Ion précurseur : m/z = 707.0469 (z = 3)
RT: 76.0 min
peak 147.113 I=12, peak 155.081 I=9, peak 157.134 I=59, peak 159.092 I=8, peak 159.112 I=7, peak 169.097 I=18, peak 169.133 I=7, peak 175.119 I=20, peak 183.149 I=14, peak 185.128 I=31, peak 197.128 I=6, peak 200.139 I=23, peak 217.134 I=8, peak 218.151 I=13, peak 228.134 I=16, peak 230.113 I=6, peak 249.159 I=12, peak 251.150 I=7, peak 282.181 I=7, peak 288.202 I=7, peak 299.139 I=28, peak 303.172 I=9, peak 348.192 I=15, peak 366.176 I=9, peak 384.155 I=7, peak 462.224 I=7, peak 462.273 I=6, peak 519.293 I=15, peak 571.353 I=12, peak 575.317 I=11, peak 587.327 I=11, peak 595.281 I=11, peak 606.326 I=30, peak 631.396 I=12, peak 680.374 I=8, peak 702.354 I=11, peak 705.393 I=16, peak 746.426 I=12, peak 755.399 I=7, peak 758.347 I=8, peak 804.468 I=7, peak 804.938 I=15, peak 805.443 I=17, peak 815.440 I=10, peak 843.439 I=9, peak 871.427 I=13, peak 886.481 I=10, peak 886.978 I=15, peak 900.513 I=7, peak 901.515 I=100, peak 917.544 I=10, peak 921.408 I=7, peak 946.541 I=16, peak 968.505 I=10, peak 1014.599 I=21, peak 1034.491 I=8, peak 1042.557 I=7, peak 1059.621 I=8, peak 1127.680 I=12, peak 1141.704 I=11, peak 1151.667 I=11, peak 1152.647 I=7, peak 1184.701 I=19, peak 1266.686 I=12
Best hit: ALYYGATLDHLPVVSGPFAK (prob. 99%)
Modifications: none | Molecular formula: C101H151N23O27 | Mass error: +1.8 ppm | Explained intensity: 53% | Cleavages seen: 14 of 19 | Source protein: Deltamethrin resistance protein prag01 domain-containing protein (DPMN_114057, A0A9D4KII3) | Protein positions: 55-74 | Observed mass: 2118.119 Da
Assignments: 147.113 -> y1, 218.151 -> y2, 462.273 -> y4, 519.293 -> y5, 606.326 -> y6, 705.393 -> y7, 804.468 -> y8, 901.515 -> y9, 1014.599 -> y10, 1151.667 -> y11, 1266.686 -> y12, 804.938 -> y16++, 886.481 -> y17++, 185.128 -> b2, 348.192 -> b3, 200.139 -> y2-H2O, 157.134 -> a2, 155.081 -> int GP, 169.133 -> int PV-CO, 197.128 -> int PV, 230.113 -> int GAT, 251.150 -> int HL, 366.176 -> int LDH, 384.155 -> int YYG, 805.443 -> y16++ isotope, 886.978 -> y17++ isotope
Apparently also in the isolation window: LAPALSLGNVVVMK [z=2] - 282.181 -> b3, 746.426 -> y7, 946.541 -> y9, 1059.621 -> y10

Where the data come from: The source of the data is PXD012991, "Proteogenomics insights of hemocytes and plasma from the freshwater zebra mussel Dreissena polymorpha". Derived from Dreissena polymorpha. Digestion of the proteins employed trypsin. The instrument used was Q Exactive.